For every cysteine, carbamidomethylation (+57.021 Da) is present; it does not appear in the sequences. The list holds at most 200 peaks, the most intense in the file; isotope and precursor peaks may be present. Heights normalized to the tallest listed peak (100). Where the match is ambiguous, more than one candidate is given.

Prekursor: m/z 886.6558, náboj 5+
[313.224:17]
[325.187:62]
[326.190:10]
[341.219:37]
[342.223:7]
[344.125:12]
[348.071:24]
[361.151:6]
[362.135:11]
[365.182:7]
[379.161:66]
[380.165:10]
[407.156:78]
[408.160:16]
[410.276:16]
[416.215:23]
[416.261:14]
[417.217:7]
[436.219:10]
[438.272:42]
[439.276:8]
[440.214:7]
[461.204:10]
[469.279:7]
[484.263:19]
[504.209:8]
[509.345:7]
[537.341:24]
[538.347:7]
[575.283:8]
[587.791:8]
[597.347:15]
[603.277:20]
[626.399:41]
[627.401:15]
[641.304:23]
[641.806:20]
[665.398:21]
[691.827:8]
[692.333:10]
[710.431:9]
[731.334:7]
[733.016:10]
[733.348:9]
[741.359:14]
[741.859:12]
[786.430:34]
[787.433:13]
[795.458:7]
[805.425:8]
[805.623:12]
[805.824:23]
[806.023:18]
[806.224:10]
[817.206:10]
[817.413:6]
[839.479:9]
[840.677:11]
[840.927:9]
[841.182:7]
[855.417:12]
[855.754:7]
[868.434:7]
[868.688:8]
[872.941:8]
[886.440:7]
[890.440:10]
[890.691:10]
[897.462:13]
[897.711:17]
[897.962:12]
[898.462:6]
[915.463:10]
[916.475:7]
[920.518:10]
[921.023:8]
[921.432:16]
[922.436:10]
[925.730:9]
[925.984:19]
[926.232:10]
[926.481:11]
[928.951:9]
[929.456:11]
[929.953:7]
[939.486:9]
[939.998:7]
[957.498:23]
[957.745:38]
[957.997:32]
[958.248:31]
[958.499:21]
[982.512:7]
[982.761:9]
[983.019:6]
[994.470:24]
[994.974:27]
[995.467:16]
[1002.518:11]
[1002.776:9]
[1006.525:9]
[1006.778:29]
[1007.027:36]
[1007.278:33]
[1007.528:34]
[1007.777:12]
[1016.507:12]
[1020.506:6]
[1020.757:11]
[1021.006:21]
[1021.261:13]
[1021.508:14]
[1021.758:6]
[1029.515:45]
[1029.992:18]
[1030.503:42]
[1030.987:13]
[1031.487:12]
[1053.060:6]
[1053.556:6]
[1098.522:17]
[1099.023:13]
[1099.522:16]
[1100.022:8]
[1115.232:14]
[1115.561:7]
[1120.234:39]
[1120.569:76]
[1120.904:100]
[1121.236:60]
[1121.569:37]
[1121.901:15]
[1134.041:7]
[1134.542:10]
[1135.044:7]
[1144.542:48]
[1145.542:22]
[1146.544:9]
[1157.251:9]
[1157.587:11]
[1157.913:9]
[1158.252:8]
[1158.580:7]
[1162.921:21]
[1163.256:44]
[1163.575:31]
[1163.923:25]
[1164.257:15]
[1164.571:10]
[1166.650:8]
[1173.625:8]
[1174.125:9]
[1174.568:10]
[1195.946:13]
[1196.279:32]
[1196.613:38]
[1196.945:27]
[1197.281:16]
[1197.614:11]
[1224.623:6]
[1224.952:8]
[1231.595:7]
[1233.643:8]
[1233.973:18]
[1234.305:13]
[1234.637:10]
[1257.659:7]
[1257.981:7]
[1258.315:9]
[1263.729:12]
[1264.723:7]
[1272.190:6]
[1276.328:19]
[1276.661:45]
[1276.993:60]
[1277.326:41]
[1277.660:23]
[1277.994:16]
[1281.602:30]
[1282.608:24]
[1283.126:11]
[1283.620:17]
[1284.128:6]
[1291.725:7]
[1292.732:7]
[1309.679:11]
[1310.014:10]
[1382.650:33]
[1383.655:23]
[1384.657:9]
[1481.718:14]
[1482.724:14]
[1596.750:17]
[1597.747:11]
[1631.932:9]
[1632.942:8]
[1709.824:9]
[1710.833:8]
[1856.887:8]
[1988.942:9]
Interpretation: YGGEPVGALVQPSLRPLMPSIAHAMFLDVTHDNECPIQLR
Posterior probability: 0.90
Modifications: only the fixed ones | Precursor error: +5.5 ppm | Share of listed intensity explained: 56% | Cleavages seen: 22 of 39 | Source protein: Glycogen debranching enzyme (agla, A0A8C4DB78) | Precursor neutral mass: 4428.243 Da | Order taken from the database: Y1-E4, G7-A8, P12-I21, N33-E34, P36-I37, Q38-R40
Explained peaks: 1120.904 = y29+++ M+2, 407.156 = b4, 1120.569 = y29+++ M+1, 379.161 = a4, 325.187 = int VQP, 1121.236 = y29+++ M+3, 1276.993 = y34+++ M+2, 1144.542 = y9, 1029.515 = y8, 1276.661 = y34+++ M+1, 1163.256 = y30+++ M+1, 1030.503 = y17++ M+1, 438.272 = int LVQP, 626.399 = y5, 1277.326 = y34+++ M+3, 1120.234 = y29+++, 1196.613 = y31+++ M+2, 341.219 = int LVQ, 786.430 = y6, 1382.650 = y11, 1196.279 = y31+++ M+1, 1281.602 = y10, 994.974 = y16++ M+1, 1196.945 = y31+++ M+3, 994.470 = y16++, 1282.608 = y10 M+1, 537.341 = int PVGALV, 1383.655 = y11 M+1, 641.304 = y10++, 1145.542 = y9 M+1, 1162.921 = y30+++, 641.806 = y10++ M+1, 603.277 = b6, 1276.328 = y34+++, 1029.992 = y17++, 1233.973 = y32+++ M+1, 1596.750 = y13, 1283.620 = y10 M+2, 1098.522 = y18++, 995.467 = y16++ M+2, 1099.522 = y18++ M+2, 408.160 = b4 M+1, 627.401 = y5 M+1, 1481.718 = y12, 1482.724 = y12 M+1, 416.261 = y3, 741.359 = y12++, 1099.023 = y18++ M+1, 1234.305 = y32+++ M+2, 1195.946 = y31+++, 897.462 = y7-H2O, 787.433 = y6 M+1, 741.859 = y12++ M+1, 855.417 = y14++, 1597.747 = y13 M+1, 929.456 = y15++ M+1, 380.165 = a4 M+1, 326.190 = int VQP M+1, 692.333 = y11++ M+1, 1134.542 = y19++ M+1, 1234.637 = y32+++ M+3, 1384.657 = y11 M+2, 928.951 = y15++, 1709.824 = y14, 1146.544 = y9 M+2, 575.283 = a6, 1710.833 = y14 M+1, 439.276 = int LVQP M+1, 504.209 = b5, 1100.022 = y18++ M+3, 1856.887 = y15, 1233.643 = y32+++, 691.827 = y11++, 1135.044 = y19++ M+2, 1134.041 = y19++, 929.953 = y15++ M+2, 342.223 = int LVQ M+1, 731.334 = b8, 538.347 = int PVGALV M+1, 898.462 = y7-H2O M+1

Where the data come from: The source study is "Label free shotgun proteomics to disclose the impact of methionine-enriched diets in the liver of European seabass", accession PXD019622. The origin of the sample is Dicentrarchus labrax. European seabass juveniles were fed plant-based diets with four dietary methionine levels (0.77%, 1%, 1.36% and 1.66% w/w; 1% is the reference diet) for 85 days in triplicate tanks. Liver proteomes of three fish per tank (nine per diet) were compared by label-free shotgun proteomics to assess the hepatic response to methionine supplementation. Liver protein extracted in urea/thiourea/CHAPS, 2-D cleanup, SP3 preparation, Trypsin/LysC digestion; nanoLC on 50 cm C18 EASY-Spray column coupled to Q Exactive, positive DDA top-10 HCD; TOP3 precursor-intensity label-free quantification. Sample conditions: material: liver; time: 85 days of feeding. Proteolysis: trypsin. Run on Q Exactive.